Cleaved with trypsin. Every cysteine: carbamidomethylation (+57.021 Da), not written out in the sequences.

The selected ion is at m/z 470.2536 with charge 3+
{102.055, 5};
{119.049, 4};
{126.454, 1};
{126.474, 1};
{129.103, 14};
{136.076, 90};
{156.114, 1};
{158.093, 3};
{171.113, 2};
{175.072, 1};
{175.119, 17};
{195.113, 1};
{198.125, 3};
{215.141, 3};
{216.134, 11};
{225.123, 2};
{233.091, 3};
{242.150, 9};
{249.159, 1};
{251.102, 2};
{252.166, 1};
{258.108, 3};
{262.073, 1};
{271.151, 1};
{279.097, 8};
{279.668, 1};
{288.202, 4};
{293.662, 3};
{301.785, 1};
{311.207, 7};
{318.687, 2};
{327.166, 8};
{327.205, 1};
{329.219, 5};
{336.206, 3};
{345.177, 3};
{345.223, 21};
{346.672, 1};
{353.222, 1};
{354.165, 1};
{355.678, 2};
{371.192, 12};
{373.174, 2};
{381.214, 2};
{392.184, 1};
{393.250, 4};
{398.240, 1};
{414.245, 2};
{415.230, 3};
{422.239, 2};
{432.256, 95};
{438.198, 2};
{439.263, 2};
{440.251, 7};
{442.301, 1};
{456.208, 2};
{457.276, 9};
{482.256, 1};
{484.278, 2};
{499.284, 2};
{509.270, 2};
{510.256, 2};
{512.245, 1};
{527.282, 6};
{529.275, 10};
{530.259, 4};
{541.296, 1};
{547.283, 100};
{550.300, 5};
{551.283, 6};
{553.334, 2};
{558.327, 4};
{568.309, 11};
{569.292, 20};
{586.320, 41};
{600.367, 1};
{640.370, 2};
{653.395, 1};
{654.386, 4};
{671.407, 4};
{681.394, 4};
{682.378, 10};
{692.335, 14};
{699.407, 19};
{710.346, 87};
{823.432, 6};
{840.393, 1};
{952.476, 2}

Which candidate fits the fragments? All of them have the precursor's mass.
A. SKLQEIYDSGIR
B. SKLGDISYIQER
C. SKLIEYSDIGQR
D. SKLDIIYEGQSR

(A)
The b and y ion matches total 15 for A, 3 for B, 4 for C and 3 for D.

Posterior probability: 98%
Fragment matches: imm E at 102.06, imm Y at 136.08, y1-NH3 at 158.09, int(GI) at 171.11, y1 at 175.12, b2-H2O at 198.13, b2 at 216.13, int(LQ) at 242.15, int(YD-CO) at 251.10, int(QE) at 258.11, int(YD) at 279.10, y2 at 288.20, b5 2+ at 293.66, b3-H2O at 311.21, b3 at 329.22, y3 at 345.22, y6-H2O 2+ at 346.67, y6 2+ at 355.68, int(LQE) at 371.19, int(DSGI) at 373.17, int(IYD) at 392.18, y4-H2O at 414.25, y4-NH3 at 415.23, y4 at 432.26, b4-H2O at 439.26, b4-NH3 at 440.25, b4 at 457.28, int(LQEI) at 484.28, int(KLQE) at 499.28, y5-H2O at 529.28, y5-NH3 at 530.26, y5 at 547.28, a5 at 558.33, b5-H2O at 568.31, b5-NH3 at 569.29, b5 at 586.32, a6 at 671.41, b6-H2O at 681.39, b6-NH3 at 682.38, y6-H2O at 692.34, b6 at 699.41, y6 at 710.35, y7 at 823.43, y8 at 952.48